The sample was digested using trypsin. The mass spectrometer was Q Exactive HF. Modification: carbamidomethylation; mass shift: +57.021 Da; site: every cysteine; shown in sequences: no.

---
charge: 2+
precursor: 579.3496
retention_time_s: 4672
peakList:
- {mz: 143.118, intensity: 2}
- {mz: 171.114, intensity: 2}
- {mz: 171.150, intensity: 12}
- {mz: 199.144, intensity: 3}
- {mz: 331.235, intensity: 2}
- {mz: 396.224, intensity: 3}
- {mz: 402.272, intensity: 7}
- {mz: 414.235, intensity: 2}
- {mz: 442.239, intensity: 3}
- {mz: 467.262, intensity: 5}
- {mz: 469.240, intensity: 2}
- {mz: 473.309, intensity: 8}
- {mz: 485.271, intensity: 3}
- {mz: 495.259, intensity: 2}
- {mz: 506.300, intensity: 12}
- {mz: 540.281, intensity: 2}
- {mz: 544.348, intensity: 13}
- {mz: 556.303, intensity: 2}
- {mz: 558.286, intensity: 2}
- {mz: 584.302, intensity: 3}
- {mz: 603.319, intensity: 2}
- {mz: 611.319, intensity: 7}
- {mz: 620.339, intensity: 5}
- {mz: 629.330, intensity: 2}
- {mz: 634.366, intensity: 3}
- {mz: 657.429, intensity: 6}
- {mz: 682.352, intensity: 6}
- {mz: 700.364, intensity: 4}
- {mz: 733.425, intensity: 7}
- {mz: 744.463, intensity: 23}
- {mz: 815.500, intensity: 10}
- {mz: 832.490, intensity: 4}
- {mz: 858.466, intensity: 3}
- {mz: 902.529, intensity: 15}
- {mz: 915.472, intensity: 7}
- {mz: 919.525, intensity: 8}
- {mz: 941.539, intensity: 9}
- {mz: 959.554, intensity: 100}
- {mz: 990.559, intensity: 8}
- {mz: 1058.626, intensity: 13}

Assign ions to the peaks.
171.15 → a2
199.14 → b2
331.24 → y3
396.22 → b5-H2O
402.27 → y4
414.24 → b5
473.31 → y5
544.35 → y6
657.43 → y7
744.46 → y8
815.50 → y9
902.53 → y10
941.54 → y11-H2O
959.55 → y11
1058.63 → y12

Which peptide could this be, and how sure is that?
{"VVGSASLAAAALK": "99%"}

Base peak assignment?
m/z 959.554, ion y11, the last 11 residues (GSASLAAAALK), charge 1+.

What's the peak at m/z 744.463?
m/z 744.463 represents y8, namely the last 8 residues (SLAAAALK), charge 1+.